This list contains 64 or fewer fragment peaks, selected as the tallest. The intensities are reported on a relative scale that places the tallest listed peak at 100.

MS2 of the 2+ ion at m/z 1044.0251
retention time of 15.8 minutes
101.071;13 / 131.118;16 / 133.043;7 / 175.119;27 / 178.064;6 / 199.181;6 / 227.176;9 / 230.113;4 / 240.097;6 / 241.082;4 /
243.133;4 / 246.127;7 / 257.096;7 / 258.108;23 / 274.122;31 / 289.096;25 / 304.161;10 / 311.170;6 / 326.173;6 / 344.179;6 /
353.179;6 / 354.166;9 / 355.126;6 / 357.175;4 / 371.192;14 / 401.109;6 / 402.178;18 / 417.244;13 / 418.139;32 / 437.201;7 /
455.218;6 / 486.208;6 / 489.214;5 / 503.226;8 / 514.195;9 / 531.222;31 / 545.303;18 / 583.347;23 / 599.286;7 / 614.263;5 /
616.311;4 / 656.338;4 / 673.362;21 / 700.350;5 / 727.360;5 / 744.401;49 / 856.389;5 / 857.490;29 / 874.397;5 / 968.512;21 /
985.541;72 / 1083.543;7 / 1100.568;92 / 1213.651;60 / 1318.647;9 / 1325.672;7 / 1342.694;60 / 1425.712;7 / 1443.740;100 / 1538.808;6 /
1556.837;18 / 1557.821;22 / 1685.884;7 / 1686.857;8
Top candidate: LC(cam)QELTEIDQLAQQLER
Match probability: 99%
Close rivals: nothing close
PTMs: carbamidomethylation on C2
Formula: C87H147N25O32S
Calculated monoisotopic mass: 2086.0365 Da
Mass error: -0.4 ppm
Bonds covered: 15 of 16
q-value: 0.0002
Ion assignments: 101.07 = Imm-Q; 133.04 = Imm-C(cam); 175.12 = y1; 230.11 = internal QE-CO; 240.10 = internal QE-H2O; 243.13 = internal EL; 246.13 = a2; 258.11 = internal QE; 274.12 = b2; 289.10 = internal C(cam)Q; 304.16 = y2; 326.17 = internal ELT-H2O; 344.18 = internal ELT; 353.18 = internal QEL-H2O; 357.18 = internal IDQ; 371.19 = internal QEL; 402.18 = b3; 417.24 = y3; 418.14 = internal C(cam)QE; 503.23 = a4; 514.20 = b4-NH3; 531.22 = b4; 545.30 = y4; 656.34 = y5-NH3; 673.36 = y5; 744.40 = y6; 856.39 = b7-H2O; 857.49 = y7; 874.40 = b7; 968.51 = y8-NH3; 985.54 = y8; 1083.54 = y9-NH3; 1100.57 = y9; 1213.65 = y10; 1325.67 = y11-NH3; 1342.69 = y11; 1443.74 = y12; 1538.81 = y13-H2O; 1556.84 = y13

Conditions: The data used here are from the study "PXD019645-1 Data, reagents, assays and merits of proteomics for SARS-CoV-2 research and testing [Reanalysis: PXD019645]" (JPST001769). Proteolytic enzyme: trypsin. Recorded on Orbitrap Fusion Lumos.